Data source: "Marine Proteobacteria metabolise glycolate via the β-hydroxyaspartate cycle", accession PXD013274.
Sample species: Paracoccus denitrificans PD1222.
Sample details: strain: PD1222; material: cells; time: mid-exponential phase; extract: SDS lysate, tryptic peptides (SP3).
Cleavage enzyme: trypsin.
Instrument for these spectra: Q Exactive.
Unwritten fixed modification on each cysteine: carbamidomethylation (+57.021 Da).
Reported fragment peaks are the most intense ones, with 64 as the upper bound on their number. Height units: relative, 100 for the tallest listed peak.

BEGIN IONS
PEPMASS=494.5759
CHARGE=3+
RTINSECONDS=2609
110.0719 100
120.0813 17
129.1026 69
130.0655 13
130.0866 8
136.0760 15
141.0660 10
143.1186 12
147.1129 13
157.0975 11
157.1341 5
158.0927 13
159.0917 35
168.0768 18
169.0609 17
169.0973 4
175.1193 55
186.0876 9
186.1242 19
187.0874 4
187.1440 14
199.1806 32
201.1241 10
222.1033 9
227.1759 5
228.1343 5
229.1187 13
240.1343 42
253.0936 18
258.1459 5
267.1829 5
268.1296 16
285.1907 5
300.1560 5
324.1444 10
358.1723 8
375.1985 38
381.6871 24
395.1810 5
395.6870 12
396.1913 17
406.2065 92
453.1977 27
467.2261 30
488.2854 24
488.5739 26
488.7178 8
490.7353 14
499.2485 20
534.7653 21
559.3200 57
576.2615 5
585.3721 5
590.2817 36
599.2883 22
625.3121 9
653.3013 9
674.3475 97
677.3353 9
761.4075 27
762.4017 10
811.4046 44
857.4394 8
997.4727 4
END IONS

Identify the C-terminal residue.
Arginine, written R.

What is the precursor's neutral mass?
Computed: 1480.706 Da. Method: (m/z − 1.00728) × 3.

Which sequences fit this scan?
QGVEAWHDAIAER
Estimated confidence: 99%
Could also be: n/a

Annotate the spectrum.
175.1193 [y1], 375.1985 [y3], 488.2854 [y4], 559.3200 [y5], 674.3475 [y6], 811.4046 [y7], 406.2065 [y7++], 499.2485 [y8++], 534.7653 [y9++], 599.2883 [y10++], 677.3353 [y12++], 186.0876 [b2], 358.1723 [y3-NH3], 490.7353 [y8-NH3++], 590.2817 [y10-H2O++], 168.0768 [b2-H2O], 169.0609 [b2-NH3], 268.1296 [b3-NH3], 396.1913 [b4-H2O], 467.2261 [b5-H2O], 653.3013 [b6-H2O], 395.6870 [b7-H2O++], 453.1977 [b8-H2O++], 488.7178 [b9-H2O++], 158.0927 [a2], 488.5739 [precursor-H2O+++], 129.1026 [GV-CO internal], 157.0975 [GV internal], 201.1241 [VE-CO internal], 229.1187 [VE internal], 253.0936 [HD internal], 300.1560 [VEA internal], 324.1444 [WH internal], 395.1810 [AWH internal], 110.0719 [imm H], 159.0917 [imm W]

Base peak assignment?
That peak, m/z 110.0719, is imm H: the immonium ion of histidine.

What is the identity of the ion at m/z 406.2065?
The ion at m/z 406.2065 is y7++, corresponding to the last 7 residues (HDAIAER), charge 2+.